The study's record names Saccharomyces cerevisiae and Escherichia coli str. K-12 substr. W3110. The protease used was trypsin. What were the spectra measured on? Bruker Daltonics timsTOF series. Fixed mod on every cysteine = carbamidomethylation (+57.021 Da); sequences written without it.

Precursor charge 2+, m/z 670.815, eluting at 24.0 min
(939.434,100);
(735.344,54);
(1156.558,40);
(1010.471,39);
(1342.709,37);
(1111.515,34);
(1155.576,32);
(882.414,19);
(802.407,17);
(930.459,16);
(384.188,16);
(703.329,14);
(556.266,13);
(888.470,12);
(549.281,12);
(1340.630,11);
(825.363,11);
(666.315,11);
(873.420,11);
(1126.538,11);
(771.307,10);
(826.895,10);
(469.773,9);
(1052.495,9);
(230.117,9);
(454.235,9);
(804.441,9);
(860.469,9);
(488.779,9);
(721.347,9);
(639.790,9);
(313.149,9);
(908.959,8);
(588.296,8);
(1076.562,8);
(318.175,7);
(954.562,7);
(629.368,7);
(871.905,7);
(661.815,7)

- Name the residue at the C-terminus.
  Arginine, written R.

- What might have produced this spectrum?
  TGATAGFGECITR, 0.99

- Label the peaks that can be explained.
  y8 939.434, y6 735.344, y9 1010.471, y10 1111.515, y7 882.414, b5-H2O 384.188, y10²⁺ 556.266, y4 549.281, parent 1340.630, b4-H2O 313.149, parent-H2O²⁺ 661.815

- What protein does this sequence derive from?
  NADP-dependent 3-hydroxy acid dehydrogenase YdfG (ydfG, Q8X505, Escherichia coli), residues 6 to 18.

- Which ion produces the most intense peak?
  m/z 939.434: y8, the last 8 residues (GFGECITR), charge 1+.

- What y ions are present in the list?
  y4, y6, y7, y8, y9 and y10.